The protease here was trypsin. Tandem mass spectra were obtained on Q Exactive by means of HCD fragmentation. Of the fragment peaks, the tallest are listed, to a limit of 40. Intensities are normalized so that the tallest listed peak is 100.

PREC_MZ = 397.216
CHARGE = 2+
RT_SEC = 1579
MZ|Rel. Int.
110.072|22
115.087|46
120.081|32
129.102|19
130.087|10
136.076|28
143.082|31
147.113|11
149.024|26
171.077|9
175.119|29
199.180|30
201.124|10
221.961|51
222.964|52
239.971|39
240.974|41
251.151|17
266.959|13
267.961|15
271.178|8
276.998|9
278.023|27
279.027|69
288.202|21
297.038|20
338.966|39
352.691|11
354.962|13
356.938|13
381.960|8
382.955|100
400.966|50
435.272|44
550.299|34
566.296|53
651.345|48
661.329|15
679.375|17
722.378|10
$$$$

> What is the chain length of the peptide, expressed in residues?
Residue count: 7.

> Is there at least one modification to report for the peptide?
Nope.

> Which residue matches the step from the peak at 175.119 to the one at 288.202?
For a gap of 113.083, the match is leucine or isoleucine (L/I), with residue mass 113.084.

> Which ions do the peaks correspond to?
175.12 = y1 +R, 288.20 = y2 +L, 435.27 = y3 +F, 550.30 = y4 +D, 651.35 = y5 +T, 722.38 = y6 +A, 143.08 = b2 +AA, 271.18 = y2-NH3, 352.69 = y6-H2O^2, 115.09 = a2, 120.08 = immonium F

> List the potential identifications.
* AATDFLR	high

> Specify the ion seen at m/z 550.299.
For m/z 550.299, the assignment is y4: the last 4 residues (DFLR), charge 1+.

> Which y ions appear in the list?
y1, y2, y3, y4, y5 and y6.

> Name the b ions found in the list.
b2.